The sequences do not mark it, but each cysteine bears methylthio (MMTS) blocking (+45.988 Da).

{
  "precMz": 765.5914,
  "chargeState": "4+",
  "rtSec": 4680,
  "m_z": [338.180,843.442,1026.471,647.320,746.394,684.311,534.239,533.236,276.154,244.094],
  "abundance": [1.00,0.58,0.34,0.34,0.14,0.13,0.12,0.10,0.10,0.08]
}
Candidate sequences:
1. M[Oxidation]LNHPSQGSDDAQDEKQGDFPVIEEEK - 60%
Marked peaks: 843.442 y7 | 647.320 y5 | 746.394 y6 | 534.239 y4 | 276.154 y2

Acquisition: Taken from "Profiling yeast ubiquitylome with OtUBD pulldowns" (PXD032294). Sample species: Saccharomyces cerevisiae. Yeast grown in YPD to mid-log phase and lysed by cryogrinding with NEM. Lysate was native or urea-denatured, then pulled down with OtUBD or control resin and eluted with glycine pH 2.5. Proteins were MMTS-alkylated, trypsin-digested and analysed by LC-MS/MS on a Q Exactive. Protease used: trypsin. The instrument was Q Exactive.